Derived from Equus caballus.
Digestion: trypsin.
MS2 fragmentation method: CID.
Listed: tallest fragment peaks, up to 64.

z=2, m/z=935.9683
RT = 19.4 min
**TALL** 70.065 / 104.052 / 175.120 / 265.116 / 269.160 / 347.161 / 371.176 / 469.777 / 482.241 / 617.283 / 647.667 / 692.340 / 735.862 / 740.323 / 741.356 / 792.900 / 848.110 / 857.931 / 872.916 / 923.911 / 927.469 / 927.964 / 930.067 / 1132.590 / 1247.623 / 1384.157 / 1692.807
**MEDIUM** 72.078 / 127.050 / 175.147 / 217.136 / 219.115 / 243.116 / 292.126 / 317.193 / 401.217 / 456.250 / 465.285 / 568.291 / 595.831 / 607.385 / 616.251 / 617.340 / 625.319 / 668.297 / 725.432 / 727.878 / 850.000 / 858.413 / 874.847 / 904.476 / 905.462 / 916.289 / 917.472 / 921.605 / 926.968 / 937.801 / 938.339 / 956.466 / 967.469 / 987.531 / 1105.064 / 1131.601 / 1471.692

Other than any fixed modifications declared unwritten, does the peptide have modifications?
No modifications to list.

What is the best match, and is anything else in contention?
GVMLSHDNITWTAGAAAR
Confidence: 0.99

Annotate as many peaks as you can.
175.120 [y1]; 317.193 [y3]; 617.340 [y7]; 904.476 [y9]; 1131.601 [y11]; 692.340 [y13²⁺]; 735.862 [y14²⁺]; 857.931 [y16²⁺]; 401.217 [b4]; 625.319 [b6]; 967.469 [b9]; 926.968 [precursor-H2O²⁺]; 927.469 [precursor-NH3²⁺]; 72.078 [Imm-V]; 104.052 [Imm-M]; 927.964 [precursor-NH3²⁺ isotope]

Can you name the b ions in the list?
b4, b6 and b9.

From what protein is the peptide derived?
long-chain-fatty-acid--CoA ligase (ACSBG2, A0A3Q2H0M2), residues 224 to 241.

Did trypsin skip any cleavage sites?
There are none.